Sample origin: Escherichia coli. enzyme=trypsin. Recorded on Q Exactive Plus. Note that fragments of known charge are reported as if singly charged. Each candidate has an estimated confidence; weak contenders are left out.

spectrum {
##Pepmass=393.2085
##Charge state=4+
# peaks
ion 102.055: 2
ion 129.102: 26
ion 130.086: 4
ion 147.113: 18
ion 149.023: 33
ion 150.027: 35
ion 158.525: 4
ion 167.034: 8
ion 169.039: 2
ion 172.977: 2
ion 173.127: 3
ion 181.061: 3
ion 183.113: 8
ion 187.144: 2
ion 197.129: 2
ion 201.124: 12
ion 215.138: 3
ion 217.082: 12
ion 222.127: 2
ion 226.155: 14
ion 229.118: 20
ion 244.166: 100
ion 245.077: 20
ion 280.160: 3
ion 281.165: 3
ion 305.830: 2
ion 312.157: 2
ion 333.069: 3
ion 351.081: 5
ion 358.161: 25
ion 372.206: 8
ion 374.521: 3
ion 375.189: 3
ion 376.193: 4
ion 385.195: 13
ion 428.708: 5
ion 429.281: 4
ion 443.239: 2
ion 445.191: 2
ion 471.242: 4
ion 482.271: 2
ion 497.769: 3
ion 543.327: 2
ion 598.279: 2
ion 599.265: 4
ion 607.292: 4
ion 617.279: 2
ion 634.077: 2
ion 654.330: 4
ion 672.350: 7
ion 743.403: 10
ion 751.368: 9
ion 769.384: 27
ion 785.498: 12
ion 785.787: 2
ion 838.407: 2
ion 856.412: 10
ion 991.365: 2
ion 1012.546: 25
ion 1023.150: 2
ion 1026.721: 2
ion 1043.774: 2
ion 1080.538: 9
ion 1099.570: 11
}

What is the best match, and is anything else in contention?
LDEISPGDKQKDPK
Match confidence: confident, 99%

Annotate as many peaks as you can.
  102.055 imm E
  129.102 y1-H2O
  130.086 y1-NH3
  147.113 y1
  201.124 a2
  226.155 y2-H2O
  229.118 b2
  244.166 y2
  305.830 y8+++
  358.161 b3
  445.191 DEIS internal
  471.242 b4
  497.769 y9-H2O++
  1012.546 y9
  1099.570 y10